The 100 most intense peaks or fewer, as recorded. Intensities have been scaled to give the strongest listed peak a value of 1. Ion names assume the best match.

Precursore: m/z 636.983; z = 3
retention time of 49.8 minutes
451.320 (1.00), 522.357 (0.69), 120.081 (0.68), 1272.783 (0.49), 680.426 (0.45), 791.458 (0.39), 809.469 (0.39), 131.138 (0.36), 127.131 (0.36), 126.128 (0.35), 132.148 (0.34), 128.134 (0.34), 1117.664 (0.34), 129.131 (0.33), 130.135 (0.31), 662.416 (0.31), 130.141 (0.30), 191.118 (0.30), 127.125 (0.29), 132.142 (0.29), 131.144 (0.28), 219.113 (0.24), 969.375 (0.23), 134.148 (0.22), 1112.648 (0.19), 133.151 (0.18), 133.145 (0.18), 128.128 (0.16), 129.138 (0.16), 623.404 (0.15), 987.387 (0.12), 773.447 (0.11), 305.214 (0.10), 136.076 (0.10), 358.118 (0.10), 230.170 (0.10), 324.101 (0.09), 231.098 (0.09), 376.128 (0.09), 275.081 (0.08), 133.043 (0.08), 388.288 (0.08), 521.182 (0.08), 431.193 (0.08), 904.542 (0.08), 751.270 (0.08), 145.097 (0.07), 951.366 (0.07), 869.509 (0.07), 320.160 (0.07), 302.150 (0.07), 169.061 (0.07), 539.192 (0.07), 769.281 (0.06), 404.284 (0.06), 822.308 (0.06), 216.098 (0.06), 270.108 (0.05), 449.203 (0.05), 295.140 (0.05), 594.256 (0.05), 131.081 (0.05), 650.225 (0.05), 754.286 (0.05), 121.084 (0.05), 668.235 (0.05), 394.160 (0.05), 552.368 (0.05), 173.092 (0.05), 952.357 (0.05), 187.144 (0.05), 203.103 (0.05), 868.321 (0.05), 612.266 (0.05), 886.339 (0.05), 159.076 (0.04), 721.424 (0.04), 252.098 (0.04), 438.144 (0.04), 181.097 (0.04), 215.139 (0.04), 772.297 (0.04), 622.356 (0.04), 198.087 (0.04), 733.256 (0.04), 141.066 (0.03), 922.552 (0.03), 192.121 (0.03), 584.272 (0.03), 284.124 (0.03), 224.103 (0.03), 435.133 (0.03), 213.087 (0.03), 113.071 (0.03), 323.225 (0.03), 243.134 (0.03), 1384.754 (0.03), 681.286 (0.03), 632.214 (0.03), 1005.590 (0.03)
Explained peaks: y1 = 451.320 | y2 = 522.357 | y3 = 623.404 | y4 = 680.426 | y5 = 809.469 | y6 = 922.552 | b2 = 219.113 | b3 = 320.160 | b4 = 449.203 | b5 = 612.266 | b6 = 772.297 | b7 = 886.339 | b8 = 987.387 | y4-H2O = 662.416 | y5-H2O = 791.458 | y6-H2O = 904.542 | y7-H2O = 1005.590 | b3-H2O = 302.150 | b4-H2O = 431.193 | b5-H2O = 594.256 | b6-H2O = 754.286 | b7-H2O = 868.321 | b8-H2O = 969.375 | a2 = 191.118 | a5 = 584.272 | internal GT-CO = 131.081 | internal GT-H2O = 141.066 | internal AT-CO = 145.097 | internal GT = 159.076 | internal AT = 173.092 | internal TI-CO = 187.144 | internal NT-H2O = 198.087 | internal TE-CO = 203.103 | internal TE-H2O = 213.087 | internal TI = 215.139 | internal NT = 216.098 | internal TE = 231.098 | internal IE = 243.134 | internal C[Carbamidomethyl]N = 275.081 | internal YC[Carbamidomethyl] = 324.101 | internal C[Carbamidomethyl]NT-H2O = 358.118 | internal C[Carbamidomethyl]NT = 376.128 | internal TEY = 394.160 | internal YC[Carbamidomethyl]N = 438.144 | internal YC[Carbamidomethyl]NT = 539.192 | F immonium = 120.081 | C(cam) immonium = 133.043 | Y immonium = 136.076 | cleaved tag = 305.214 | tag reporter = 126.128 | tag reporter = 127.125 | tag reporter = 127.131 | tag reporter = 128.128 | tag reporter = 128.134 | tag reporter = 129.131 | tag reporter = 129.138 | tag reporter = 130.135 | tag reporter = 130.141 | tag reporter = 131.138 | tag reporter = 131.144 | tag reporter = 132.142 | tag reporter = 132.148 | tag reporter = 133.145 | tag reporter = 133.151 | tag reporter = 134.148 | F immonium+i = 121.084 | a2+i = 192.121
Call: FATEYC[Carbamidomethyl]NTIEGTAK[TMTpro] (0.99)
Elemental formula: C77[13C]7H130N18[15N]2O28S
Explained intensity: 82%
Source protein: Dynamin-1-like protein (Dnm1l, O35303)
Neutral mass: 1907.927 Da

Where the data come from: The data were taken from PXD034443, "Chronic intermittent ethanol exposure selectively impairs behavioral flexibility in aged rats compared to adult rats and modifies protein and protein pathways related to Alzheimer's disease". In terms of species, the sample is from Rattus norvegicus. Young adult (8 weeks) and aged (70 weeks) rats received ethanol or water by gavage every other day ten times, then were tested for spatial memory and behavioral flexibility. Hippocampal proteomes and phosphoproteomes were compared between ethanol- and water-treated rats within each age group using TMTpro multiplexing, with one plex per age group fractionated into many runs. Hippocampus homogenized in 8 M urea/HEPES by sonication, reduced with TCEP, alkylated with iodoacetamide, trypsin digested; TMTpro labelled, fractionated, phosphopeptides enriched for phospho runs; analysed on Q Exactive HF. Conditions of this sample: material: hippocampus; time: young adult (8 weeks old at start); tmt mix: ethanol gavage and water gavage rats; fraction: 15. The protease here was trypsin. Instrument = Q Exactive HF.